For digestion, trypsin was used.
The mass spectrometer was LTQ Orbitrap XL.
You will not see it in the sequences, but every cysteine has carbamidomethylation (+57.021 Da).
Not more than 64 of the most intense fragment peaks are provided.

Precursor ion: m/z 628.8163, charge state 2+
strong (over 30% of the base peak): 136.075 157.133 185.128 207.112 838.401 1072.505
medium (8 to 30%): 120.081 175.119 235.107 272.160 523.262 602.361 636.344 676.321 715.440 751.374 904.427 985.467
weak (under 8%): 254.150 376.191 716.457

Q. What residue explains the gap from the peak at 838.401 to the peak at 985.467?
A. The spacing comes out at 147.066. That corresponds to phenylalanine (F), residue mass 147.068.

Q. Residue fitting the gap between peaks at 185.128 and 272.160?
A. The two peaks differ by 87.032; this matches serine (S), residue mass 87.032.

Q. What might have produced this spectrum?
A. ALSFSDLFNSR
Assignment confidence: 0.99

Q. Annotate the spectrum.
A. immonium F (120.081); a2 (157.133); y1 (175.119); b2 (185.128); int(SF-CO) (207.112); int(SF) (235.107); b3-H2O (254.150); b3 (272.160); y3 (376.191); y4 (523.262); y5 (636.344); y6 (751.374); y7 (838.401); y8 (985.467); y9 (1072.505)
Likely interfering peptide: RCPYVIDYVIDLAKR (3+, m/z 627.68): y5 (602.361); b5 (676.321); y6 (715.440); b7 (904.427)